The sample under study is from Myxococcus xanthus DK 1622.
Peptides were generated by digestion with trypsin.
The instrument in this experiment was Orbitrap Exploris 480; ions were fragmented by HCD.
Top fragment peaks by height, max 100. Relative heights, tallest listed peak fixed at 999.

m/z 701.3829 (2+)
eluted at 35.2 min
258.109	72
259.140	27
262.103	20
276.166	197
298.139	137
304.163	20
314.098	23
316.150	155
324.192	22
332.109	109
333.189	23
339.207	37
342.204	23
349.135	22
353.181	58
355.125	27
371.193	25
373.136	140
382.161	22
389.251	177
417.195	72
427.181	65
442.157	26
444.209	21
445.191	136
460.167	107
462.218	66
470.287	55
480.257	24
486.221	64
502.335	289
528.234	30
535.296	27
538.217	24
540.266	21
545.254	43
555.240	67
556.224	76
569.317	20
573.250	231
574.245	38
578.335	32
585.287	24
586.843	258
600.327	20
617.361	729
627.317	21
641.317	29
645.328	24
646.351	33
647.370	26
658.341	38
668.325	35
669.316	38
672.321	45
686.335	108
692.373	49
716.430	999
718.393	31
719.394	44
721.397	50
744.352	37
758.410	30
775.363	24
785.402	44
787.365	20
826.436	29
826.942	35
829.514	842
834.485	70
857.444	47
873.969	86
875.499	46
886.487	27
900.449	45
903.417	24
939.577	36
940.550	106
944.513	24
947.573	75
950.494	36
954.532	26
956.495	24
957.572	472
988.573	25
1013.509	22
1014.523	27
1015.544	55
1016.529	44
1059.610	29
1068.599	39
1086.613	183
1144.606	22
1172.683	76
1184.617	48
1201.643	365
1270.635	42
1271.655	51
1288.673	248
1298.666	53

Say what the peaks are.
{"y6": 716.43, "y7": 829.51, "y5": 617.36, "y8": 957.57, "y10": 1201.64, "y4": 502.34, "y11": 1288.67, "b5": 573.25, "y2": 276.17, "y9": 1086.61, "y3": 389.25, "b3": 316.15, "int. DEQ": 373.14, "b3-H2O": 298.14, "b4": 445.19, "int. SDE": 332.11, "b6": 686.34, "int. SDEQ": 460.17, "y8-NH3": 940.55, "b5-NH3": 556.22, "int. EQ": 258.11, "a4": 417.20, "b5-H2O": 555.24, "b4-H2O": 427.18, "int. DEQL": 486.22, "int. EQL-H2O": 353.18, "y8-H2O(2+)": 470.29, "y11-NH3": 1271.66, "parent-H2O(2+)": 692.37, "y10-NH3": 1184.62, "b7": 785.40, "a5": 545.25, "y9-H2O": 1068.60, "a6": 658.34, "b6-H2O": 668.33, "y2-NH3": 259.14, "y9-NH3(2+)": 535.30, "int. DEQ-H2O": 355.13, "int. EQL": 371.19, "int. DLL": 342.20, "int. SDE-H2O": 314.10, "b9": 1013.51}

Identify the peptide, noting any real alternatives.
LSDEQLVDLLTR (99%)
Looks chimeric with: TEPQLLQLFGTR/2 at m/z 701.89, with y3 333.19, y4 480.26, y6 721.40, y7 834.49, y8 947.57, y10 1172.68